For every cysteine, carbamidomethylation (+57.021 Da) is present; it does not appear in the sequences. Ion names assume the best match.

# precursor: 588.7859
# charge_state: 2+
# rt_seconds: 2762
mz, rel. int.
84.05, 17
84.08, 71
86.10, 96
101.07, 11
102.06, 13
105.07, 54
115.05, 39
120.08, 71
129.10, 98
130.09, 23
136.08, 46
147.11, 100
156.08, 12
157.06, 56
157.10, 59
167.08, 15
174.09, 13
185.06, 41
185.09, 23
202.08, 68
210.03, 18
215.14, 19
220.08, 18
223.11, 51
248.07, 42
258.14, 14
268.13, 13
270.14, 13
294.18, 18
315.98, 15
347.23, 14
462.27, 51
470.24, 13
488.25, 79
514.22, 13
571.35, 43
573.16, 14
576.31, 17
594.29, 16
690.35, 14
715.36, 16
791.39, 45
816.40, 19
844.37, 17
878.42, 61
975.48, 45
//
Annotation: {"y1 +K": 147.11, "y2 +F": 294.18, "y4 +PA": 462.27, "y5 +N": 576.31, "y6 +N": 690.35, "y7 +T": 791.39, "y8 +S": 878.42, "y9 +P": 975.48, "y9++": 488.25, "b2 +SN": 202.08, "y1-H2O": 129.10, "y1-NH3": 130.09, "b2-NH3": 185.06, "a2": 174.09, "int(PSTNN)": 514.22, "K-NH3 immonium": 84.08, "F immonium": 120.08}
Candidate: SNPSTNNPAFK (confidence 0.99)
Calculated monoisotopic mass: 1175.5571 Da | Precursor error: +0.1 ppm | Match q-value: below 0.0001 | Protein's organism: Glycine max

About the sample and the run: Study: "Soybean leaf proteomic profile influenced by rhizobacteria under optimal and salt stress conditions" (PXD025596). Sample organism: Glycine max. Experimental condition: material: leaf; setting: growth chamber, vermiculite; time: 28 days after planting. Digestion was done with trypsin. Source instrument: Q Exactive HF.